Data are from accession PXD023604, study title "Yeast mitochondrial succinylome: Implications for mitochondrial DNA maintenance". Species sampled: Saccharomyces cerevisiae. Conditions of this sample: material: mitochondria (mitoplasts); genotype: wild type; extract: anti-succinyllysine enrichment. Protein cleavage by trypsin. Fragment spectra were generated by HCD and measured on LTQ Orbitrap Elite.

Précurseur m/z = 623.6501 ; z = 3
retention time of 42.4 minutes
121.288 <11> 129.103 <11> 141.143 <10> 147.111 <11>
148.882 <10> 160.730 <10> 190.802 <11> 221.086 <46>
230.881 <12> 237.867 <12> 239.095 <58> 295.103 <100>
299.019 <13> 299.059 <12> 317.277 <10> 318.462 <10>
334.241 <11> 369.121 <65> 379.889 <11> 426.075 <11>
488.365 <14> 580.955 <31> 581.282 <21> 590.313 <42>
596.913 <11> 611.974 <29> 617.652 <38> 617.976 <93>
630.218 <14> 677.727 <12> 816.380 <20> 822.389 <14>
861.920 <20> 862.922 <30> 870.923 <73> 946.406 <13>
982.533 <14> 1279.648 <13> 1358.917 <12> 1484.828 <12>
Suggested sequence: KPSADSTEATQQHLK[Succinyl]K - 0.85
Modifications: succinylation on K15 | Precursor mass error: +0.5 ppm | Intensity explained: 34% | Cleavages seen: 5 of 15 | Species: Saccharomyces cerevisiae
Explained peaks: 129.103 = y1-H2O | 147.111 = y1 | 580.955 = y15+++ | 617.652 = precursor-H2O+++ | 617.976 = precursor-NH3+++ | 816.380 = b8 | 822.389 = y14++ | 861.920 = b15++ | 870.923 = y15++ | 982.533 = y7